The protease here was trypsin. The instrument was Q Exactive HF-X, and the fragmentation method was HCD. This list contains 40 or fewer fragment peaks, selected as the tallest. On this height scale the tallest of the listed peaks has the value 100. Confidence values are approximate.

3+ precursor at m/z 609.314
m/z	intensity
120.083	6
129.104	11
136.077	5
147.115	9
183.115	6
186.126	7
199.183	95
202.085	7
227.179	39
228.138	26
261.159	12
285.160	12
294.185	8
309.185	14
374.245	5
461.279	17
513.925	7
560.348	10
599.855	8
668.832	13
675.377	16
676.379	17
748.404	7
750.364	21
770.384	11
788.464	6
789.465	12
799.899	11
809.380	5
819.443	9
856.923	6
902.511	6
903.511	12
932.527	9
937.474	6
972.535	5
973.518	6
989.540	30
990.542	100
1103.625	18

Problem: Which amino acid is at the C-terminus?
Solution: Lysine, i.e. K.

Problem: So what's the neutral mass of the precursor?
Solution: Using (m/z − 1.00728) × 3, the mass is 1824.920 Da.

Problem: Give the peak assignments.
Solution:
147.115 y1
294.185 y2
809.380 y7
937.474 y8
668.832 y12 2+
750.364 y13 2+
799.899 y14 2+
856.923 y15 2+
228.138 b2
129.104 y1-H2O
120.083 immonium F
136.077 immonium Y

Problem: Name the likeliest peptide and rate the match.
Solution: INVYGDNLKDAAEEFK (very strong)
Another precursor seems to contribute: ILSNLDVSLNK, charge 2, m/z 608.36; its peaks: b2 227.179, y2 261.159, y3 374.245, y4 461.279, y5 560.348, y6 675.377, y7 788.464, y8 902.511, y9 989.540